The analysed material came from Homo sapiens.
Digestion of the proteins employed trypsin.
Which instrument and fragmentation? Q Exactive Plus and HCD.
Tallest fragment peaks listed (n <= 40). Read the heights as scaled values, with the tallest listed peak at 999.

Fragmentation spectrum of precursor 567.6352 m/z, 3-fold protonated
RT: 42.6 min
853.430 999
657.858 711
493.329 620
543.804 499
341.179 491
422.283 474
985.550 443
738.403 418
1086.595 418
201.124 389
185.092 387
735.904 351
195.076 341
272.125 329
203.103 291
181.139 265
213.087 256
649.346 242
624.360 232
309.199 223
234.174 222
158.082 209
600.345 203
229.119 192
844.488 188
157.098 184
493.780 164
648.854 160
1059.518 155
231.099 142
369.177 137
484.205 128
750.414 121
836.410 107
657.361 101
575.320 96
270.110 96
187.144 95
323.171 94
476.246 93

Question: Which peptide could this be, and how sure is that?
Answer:
* ETGVDLTK[+4.0251]DNMALQR[+6.0201]	very high, 99%

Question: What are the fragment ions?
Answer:
181.139 → y1+
309.199 → y2+
422.283 → y3+
624.360 → y5+
738.403 → y6+
853.430 → y7+
985.550 → y8+
1086.595 → y9+
543.804 → y9++
600.345 → y10++
657.858 → y11++
735.904 → y13++
231.099 → b2+
836.410 → y7-NH3+
648.854 → y11-H2O++
649.346 → y11-NH3++
213.087 → b2-H2O+
270.110 → b3-H2O+
369.177 → b4-H2O+
484.205 → b5-H2O+
1059.518 → b10-H2O+
203.103 → a2+
157.098 → int GV
201.124 → int DL-CO
229.119 → int DL
234.174 → int TK[+4.0251]
272.125 → int GVD

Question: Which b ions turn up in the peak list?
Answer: b2.

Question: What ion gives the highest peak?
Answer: m/z 853.430 represents y7+, namely the last 7 residues (DNMALQR), charge 1+.

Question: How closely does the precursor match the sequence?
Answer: Referenced to the computed m/z of 567.6342, the error is +1.7 ppm.

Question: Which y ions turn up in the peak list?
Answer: y1, y2, y3, y5, y6, y7, y8, y9, y10, y11 and y13.